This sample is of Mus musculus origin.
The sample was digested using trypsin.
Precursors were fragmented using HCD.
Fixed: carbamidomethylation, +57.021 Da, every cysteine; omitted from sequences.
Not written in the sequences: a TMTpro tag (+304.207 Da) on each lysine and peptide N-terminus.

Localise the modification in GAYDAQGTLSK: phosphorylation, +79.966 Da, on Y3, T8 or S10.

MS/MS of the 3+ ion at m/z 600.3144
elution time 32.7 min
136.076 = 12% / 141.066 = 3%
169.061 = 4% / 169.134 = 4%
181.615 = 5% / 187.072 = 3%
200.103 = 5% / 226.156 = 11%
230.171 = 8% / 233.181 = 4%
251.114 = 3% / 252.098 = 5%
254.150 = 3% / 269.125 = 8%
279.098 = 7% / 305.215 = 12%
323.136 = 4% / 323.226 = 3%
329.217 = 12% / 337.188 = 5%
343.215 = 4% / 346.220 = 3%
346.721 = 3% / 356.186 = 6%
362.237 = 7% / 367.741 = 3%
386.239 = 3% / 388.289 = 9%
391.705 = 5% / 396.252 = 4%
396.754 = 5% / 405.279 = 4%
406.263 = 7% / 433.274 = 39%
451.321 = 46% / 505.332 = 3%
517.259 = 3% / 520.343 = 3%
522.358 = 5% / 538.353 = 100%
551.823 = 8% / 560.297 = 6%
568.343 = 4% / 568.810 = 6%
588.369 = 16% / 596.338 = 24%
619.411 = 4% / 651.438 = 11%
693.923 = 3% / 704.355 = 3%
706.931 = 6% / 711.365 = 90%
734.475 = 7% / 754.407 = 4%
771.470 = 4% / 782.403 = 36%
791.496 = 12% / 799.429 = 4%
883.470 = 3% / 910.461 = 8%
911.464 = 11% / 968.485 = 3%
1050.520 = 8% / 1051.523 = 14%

T8 fits y2 at 538.353 and y3 at 651.438; the alternative, S10, fails to. The signal assigned to b3 at 596.338, b4 at 711.365 and b5 at 782.403 is compatible with T8 and not with Y3. T8 is the site: GAYDAQGT(ph)LSK.

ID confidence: 99%
Fragment annotation:
  451.321 y1
  538.353 y2
  651.438 y3
  362.237 b1
  433.274 b2
  596.338 b3
  711.365 b4
  782.403 b5
  910.461 b6
  520.343 y2-H2O
  734.475 y4-H3PO4
  367.741 y4-H3PO4²⁺
  791.496 y5-H3PO4
  396.252 y5-H3PO4²⁺
  1050.520 b8-H3PO4
  405.279 a2
  568.343 a3
  754.407 a5
  187.072 int DA
  200.103 int AQ
  279.098 int YD
  136.076 imm. Y
  305.215 tag ion
  396.754 y5-H3PO4²⁺ 13C